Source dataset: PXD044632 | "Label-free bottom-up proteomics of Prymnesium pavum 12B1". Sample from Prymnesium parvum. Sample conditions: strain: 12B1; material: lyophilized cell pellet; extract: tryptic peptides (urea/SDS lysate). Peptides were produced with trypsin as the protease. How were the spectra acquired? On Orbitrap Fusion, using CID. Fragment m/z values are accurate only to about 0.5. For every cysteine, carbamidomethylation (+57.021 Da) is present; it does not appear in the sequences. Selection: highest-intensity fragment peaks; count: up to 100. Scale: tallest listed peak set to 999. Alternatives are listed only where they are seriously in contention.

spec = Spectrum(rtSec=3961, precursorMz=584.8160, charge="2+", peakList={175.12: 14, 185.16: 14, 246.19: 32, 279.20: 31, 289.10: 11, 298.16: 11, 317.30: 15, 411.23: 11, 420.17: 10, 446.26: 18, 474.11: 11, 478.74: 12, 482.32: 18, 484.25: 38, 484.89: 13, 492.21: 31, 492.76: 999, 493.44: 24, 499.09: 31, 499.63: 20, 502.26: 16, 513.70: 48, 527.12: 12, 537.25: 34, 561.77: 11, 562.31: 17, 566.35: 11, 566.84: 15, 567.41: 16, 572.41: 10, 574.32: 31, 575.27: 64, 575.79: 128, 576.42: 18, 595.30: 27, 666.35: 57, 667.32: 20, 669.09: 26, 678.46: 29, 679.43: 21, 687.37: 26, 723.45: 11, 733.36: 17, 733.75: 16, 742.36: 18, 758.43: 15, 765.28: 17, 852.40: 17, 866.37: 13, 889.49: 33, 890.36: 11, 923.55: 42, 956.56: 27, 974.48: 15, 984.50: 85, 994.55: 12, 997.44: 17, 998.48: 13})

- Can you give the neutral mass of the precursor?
  Taking the proton mass 1.00728 off the m/z and then multiplying by 2 gives 1167.617 Da.

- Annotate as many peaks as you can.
  246.19 [y2], 574.32 [y5], 687.37 [y6], 984.50 [y9], 492.76 [y9²⁺], 595.30 [b6], 923.55 [b9], 575.79 [prec-H2O²⁺]

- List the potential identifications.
  ALPEALQEAAR
Reliability: confident, 99%
Could also be: -

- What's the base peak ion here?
  At m/z 492.76: y9²⁺, corresponding to the last 9 residues (PEALQEAAR), charge 2+.

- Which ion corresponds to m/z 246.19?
  Identity of m/z 246.19: y2 - the last 2 residues (AR), charge 1+.

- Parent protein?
  Uncharacterized protein (AB1Y20_017815, A0AB34JQ68), residues 121 to 131.

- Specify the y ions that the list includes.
  y2, y5, y6 and y9.